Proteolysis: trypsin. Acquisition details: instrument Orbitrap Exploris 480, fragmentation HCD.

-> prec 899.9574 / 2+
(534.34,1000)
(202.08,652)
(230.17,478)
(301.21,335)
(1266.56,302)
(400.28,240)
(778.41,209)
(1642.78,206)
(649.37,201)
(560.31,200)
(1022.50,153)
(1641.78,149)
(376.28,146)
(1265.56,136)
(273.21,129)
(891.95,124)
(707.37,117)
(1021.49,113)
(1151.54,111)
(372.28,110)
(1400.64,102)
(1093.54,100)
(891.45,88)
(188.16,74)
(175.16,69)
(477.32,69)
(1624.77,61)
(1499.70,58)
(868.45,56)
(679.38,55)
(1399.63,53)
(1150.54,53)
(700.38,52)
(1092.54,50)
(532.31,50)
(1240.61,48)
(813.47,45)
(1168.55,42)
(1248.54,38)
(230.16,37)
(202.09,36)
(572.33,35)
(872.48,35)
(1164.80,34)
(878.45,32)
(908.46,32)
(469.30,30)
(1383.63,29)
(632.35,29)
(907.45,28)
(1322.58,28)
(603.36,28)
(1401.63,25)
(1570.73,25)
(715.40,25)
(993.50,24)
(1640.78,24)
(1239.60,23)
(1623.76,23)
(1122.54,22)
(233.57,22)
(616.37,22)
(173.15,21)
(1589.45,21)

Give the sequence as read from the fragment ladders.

In neutral form, the 2+ precursor at m/z 899.9574 has a mass of 1797.900 Da.

We read the y series from the C-terminus, starting from water plus a proton (19.018):
y1 376.28: +357.26 = K(+229.16)
y2 477.32: +101.04 = T
y3 534.34: +57.02 = G
y4 649.37: +115.03 = possibly D
y6 907.45: +258.08 = possibly E + E
y8 1092.54: +185.09 = maybe A + N, or G + Q; order not shown
y9 1239.60: +147.06 = F
y10 1399.63: +160.03 = C(+57.02)
MH+ - last y ion: 399.28 = maybe A + V, or G + L/I, after taking off the terminal +229.16; order not shown

b-ion series, N-terminus onward, starting at 1.007 (a proton):
b1 301.21: +300.20 = A with the terminal +229.16
b2 400.28: +99.07 = V
b3 560.31: +160.03 = C(+57.02)
b4 707.37: +147.06 = F
b5 778.41: +71.04 = A
b7 1021.49: +243.08 = maybe D + Q, or E + N; order not shown
b8 1150.54: +129.05 = E
b9 1265.56: +115.02 = possibly D
b10 1322.58: +57.02 = G
Beyond the last b ion, up to the whole peptide (MH+, less water): 458.32 = maybe K(+229.16) + T; order not shown

From b 778.41, y 907.45 and the neutral mass: 114.05 = N
From b 1021.49, y 907.45 and the neutral mass: 129.03 = E

That gives [TMT6plex]-AVC[Carbamidomethyl]FANEE<gap 115.02>GTK[TMT6plex]; these steps do not settle the rest.

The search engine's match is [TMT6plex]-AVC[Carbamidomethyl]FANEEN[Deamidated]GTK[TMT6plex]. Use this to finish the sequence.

115.02 = N[Deamidated] (calculated 115.027)
The whole peptide comes to 1797.897 Da, against 1797.900 measured.

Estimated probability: 99%
Ion assignments: cleaved tag at 230.17, a1 at 273.21, b1 at 301.21, a2 at 372.28, y1 at 376.28, b2 at 400.28, y2 at 477.32, a3 at 532.31, y3 at 534.34, b3 at 560.31, y4-NH3 at 632.35, y4 at 649.37, a4 at 679.38, b4 at 707.37, b5 at 778.41, precursor-NH3++ at 891.45, precursor-NH3++ isotope at 891.95, y6 at 907.45, y6 isotope at 908.46, a7 at 993.50, b7 at 1021.49, y8 at 1092.54, a8 at 1122.54, b8 at 1150.54, y9 at 1239.60, b9-NH3 at 1248.54, b9 at 1265.56, b10 at 1322.58, y10 at 1399.63